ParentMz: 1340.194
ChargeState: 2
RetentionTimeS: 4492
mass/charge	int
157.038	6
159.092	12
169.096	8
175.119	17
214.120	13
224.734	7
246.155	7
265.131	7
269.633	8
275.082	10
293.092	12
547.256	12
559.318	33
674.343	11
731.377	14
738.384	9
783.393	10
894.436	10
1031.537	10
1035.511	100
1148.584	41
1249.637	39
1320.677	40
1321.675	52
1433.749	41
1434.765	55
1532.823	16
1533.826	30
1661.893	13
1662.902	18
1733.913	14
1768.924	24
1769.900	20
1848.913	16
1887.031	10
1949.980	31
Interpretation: AAAFEGALTDAEVLATLPTYDEAIAR [very likely]
Chemical formula: C119H187N29O41
Theoretical neutral mass: 2678.3439 Da
Matched intensity: 73%
Cleavages seen: 15 of 25
Peaks accounted for:
m/z 175.12: y1+
m/z 214.12: b3+
m/z 246.16: y2+
m/z 547.26: b6+
m/z 559.32: y5+
m/z 674.34: y6+
m/z 731.38: b8+
m/z 1031.54: y19++
m/z 1035.51: y9+
m/z 1148.58: y10+
m/z 1249.64: y11+
m/z 1320.68: y12+
m/z 1321.68: y12+ iso1
m/z 1433.75: y13+
m/z 1434.77: y13+ iso1
m/z 1532.82: y14+
m/z 1533.83: y14+ iso1
m/z 1661.89: y15+
m/z 1662.90: y15+ iso1

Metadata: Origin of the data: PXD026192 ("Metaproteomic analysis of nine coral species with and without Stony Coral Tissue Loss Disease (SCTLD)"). The sample: organism: Diploria labyrinthiformis; material: coral nubbin (tissue with skeleton). The protease here was trypsin. Instrument: Orbitrap Fusion Lumos.